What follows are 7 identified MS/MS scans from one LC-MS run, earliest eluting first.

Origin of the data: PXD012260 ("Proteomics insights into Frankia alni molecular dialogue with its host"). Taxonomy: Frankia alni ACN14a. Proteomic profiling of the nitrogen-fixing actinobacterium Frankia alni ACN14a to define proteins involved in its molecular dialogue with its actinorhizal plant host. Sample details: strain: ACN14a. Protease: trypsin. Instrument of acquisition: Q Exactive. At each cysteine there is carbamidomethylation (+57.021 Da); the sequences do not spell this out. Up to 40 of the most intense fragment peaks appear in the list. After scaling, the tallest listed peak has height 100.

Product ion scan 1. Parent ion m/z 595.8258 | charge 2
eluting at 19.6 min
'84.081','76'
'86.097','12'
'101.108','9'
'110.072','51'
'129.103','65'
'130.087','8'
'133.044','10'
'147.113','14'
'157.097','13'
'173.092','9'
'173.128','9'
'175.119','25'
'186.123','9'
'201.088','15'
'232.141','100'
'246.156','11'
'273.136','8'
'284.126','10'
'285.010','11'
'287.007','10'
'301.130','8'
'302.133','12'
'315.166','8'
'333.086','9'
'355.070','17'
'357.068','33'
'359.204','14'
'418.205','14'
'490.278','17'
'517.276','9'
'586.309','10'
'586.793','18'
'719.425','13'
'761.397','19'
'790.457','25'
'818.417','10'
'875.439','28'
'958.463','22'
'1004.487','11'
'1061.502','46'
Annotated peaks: y1+ = 175.12; y4+ = 490.28; y6+ = 719.43; y7+ = 790.46; b2+ = 201.09; b3+ = 302.13; b3-H2O+ = 284.13; a2+ = 173.09; K-NH3 immonium = 84.08; K immonium = 101.11
First choice: AETVATKPAFR (prob. 0.90)
Calculated monoisotopic mass: 1189.6455 Da; Protein match: Abasic site processing protein (FRAAL1992, Q0RP92); Taxon: Frankia alni
Likely interfering peptide: KGEGGPFVADGR, 2+, precursor 595.30. Ions: b2+ = 186.12; y2+ = 232.14; b3+ = 315.17; y4+ = 418.21; y5+ = 517.28; y7+ = 761.40; y8+ = 818.42; y9+ = 875.44; b10+ = 958.46; y10+ = 1004.49; y11+ = 1061.50

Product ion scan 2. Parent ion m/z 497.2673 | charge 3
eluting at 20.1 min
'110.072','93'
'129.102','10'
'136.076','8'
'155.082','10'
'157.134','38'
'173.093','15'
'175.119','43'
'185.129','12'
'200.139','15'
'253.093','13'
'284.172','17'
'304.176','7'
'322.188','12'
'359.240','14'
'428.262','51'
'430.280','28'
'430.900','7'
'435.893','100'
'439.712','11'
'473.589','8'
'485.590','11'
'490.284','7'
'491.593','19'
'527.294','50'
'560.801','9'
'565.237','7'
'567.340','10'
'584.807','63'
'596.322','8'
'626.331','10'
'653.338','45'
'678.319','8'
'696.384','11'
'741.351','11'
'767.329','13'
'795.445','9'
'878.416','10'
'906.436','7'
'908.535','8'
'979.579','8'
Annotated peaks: y1+ = 175.12; y4+ = 428.26; y10++ = 527.29; y11++ = 584.81; y12++ = 653.34; y12+++ = 435.89; y13+++ = 473.59; b2+ = 185.13; b3+ = 322.19; b3-H2O+ = 304.18; a2+ = 157.13; precursor-NH3+++ = 491.59; GP internal = 155.08; HD internal = 253.09; H immonium = 110.07
First choice: ALHDGLRSPDGPVR (prob. 0.90)
Calculated monoisotopic mass: 1488.7797 Da; Protein match: ATP-dependent DNA helicase (FRAAL3805, Q0RJ65); Taxon: Frankia alni

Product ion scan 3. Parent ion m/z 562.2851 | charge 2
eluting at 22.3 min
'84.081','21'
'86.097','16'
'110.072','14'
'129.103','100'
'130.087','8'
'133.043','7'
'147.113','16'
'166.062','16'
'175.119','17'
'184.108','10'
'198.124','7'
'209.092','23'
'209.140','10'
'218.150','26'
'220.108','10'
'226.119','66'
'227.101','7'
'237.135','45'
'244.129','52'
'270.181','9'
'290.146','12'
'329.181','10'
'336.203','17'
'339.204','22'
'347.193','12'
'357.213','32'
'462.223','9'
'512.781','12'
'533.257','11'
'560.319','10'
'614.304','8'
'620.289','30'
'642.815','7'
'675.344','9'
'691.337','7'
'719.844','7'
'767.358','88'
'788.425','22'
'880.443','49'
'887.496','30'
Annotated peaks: y1+ = 147.11; y2+ = 218.15; y3+ = 347.19; y4+ = 462.22; y5+ = 533.26; y6+ = 620.29; y7+ = 767.36; y8+ = 880.44; b2+ = 244.13; b3+ = 357.21; y1-H2O+ = 129.10; y1-NH3+ = 130.09; y3-H2O+ = 329.18; b2-H2O+ = 226.12; b2-NH3+ = 227.10; b3-H2O+ = 339.20; K-NH3 immonium = 84.08; L/I immonium = 86.10
First choice: DKIFSADEAK (prob. 0.99)
Calculated monoisotopic mass: 1122.5557 Da; Protein match: ATP-dependent Clp protease proteolytic subunit (clpP, Q0RPH2); Taxon: Frankia alni

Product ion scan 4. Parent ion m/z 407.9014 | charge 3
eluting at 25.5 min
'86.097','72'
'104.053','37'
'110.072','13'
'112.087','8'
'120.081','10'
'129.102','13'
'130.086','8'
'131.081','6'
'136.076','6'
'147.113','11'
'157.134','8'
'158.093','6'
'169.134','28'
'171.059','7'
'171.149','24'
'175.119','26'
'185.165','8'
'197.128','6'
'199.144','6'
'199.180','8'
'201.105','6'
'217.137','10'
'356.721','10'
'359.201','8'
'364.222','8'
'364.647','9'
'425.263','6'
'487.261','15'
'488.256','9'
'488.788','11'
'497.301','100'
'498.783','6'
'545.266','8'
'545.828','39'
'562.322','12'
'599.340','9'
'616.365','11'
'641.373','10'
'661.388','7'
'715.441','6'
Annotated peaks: y1+ = 175.12; y7+ = 641.37; y10++ = 497.30; y11++ = 545.83; y11+++ = 364.22; y1-NH3+ = 158.09; y10-NH3++ = 488.79; b10-NH3++ = 487.26; a2+ = 201.11; PV-CO internal = 169.13; PV internal = 197.13; L/I immonium = 86.10; M immonium = 104.05; R-NH3 immonium = 112.09
First choice: MPPVRPLAAGGR (prob. 0.90)
Calculated monoisotopic mass: 1220.6812 Da; Protein match: Membrane protein insertase YidC (FRAAL6881, Q0RAN7); Taxon: Frankia alni

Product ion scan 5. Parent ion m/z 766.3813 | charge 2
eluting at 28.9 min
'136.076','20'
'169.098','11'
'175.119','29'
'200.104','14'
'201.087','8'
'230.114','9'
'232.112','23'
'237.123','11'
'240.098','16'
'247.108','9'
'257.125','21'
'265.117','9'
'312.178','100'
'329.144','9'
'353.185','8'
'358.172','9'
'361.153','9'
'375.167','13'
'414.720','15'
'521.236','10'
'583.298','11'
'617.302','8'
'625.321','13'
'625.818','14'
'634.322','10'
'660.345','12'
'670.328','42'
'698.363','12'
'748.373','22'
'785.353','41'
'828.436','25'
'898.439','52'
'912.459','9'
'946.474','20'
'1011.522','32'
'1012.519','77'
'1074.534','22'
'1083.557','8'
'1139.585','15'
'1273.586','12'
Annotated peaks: y1+ = 175.12; y2+ = 312.18; y5+ = 583.30; y6+ = 670.33; y7+ = 785.35; y8+ = 898.44; y9+ = 1011.52; y10+ = 1139.59; b2+ = 265.12; b4+ = 521.24; b5+ = 634.32; y11-H2O++ = 625.32; b2-H2O+ = 247.11; b3-H2O+ = 375.17; a2+ = 237.12; TQ internal = 230.11; QQ internal = 257.13; TQQ internal = 358.17; Y immonium = 136.08; y11-H2O++ isotope = 625.82
First choice: YTQQLLDSGVDHR (prob. 0.99)
Calculated monoisotopic mass: 1530.7427 Da; Protein match: Multifunctional fusion protein (glyQS, Q0RP65); Taxon: Frankia alni

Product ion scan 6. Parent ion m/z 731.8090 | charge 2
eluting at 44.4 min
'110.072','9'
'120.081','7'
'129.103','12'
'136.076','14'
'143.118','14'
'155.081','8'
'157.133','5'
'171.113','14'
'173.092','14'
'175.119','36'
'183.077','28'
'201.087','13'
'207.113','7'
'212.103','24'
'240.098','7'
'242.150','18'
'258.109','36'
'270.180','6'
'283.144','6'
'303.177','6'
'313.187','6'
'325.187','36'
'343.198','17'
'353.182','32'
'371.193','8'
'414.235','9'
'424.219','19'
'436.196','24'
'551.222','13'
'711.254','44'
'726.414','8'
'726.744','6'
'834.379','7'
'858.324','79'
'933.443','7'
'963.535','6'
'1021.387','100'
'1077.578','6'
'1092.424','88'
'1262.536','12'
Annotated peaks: y1+ = 175.12; y3+ = 436.20; y4+ = 551.22; y5+ = 711.25; y6+ = 858.32; y7+ = 1021.39; y8+ = 1092.42; y10+ = 1262.54; b2+ = 201.09; b3+ = 258.11; b4+ = 371.19; b2-H2O+ = 183.08; b3-H2O+ = 240.10; b4-H2O+ = 353.18; b5-H2O+ = 424.22; a2+ = 173.09; a4+ = 343.20; GL-CO internal = 143.12; GL internal = 171.11; AGL internal = 242.15; AGLA internal = 313.19; F immonium = 120.08; Y immonium = 136.08
First choice: EAGLAYFCDCTR (prob. 0.99)
Calculated monoisotopic mass: 1461.6017 Da; Protein match: Glutamate--tRNA ligase (gltX, Q0RF57); Taxon: Frankia alni

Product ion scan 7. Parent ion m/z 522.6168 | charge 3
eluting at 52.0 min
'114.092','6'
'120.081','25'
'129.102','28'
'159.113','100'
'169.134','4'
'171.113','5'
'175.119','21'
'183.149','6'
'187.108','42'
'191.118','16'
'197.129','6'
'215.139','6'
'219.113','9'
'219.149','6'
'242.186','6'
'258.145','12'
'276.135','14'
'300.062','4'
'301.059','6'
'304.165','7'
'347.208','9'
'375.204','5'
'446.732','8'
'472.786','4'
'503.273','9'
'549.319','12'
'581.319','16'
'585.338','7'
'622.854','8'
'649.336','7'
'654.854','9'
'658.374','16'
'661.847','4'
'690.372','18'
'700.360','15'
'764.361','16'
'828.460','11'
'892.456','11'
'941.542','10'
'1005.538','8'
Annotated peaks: y1+ = 175.12; y5+ = 649.34; y6+ = 764.36; y7+ = 892.46; y7++ = 446.73; y8+ = 1005.54; y8++ = 503.27; y10++ = 581.32; y11++ = 654.85; y12++ = 690.37; b2+ = 187.11; b3+ = 258.15; y5-CH4SO+ = 585.34; y6-CH4SO+ = 700.36; y7-CH4SO+ = 828.46; y8-CH4SO+ = 941.54; y10-CH4SO++ = 549.32; y11-CH4SO++ = 622.85; y12-CH4SO++ = 658.37; a2+ = 159.11; VA internal = 171.11; AF-CO internal = 191.12; AF internal = 219.11; LK internal = 242.19; AFG internal = 276.14; FGV internal = 304.17; VAFG internal = 375.20; F immonium = 120.08
First choice: SVAFGVLKDLM(+15.99)VDR (prob. 0.99)
Calculated monoisotopic mass: 1564.8283 Da; Protein match: Succinate dehydrogenase iron-sulfur protein (sdhB, Q0RE26); Taxon: Frankia alni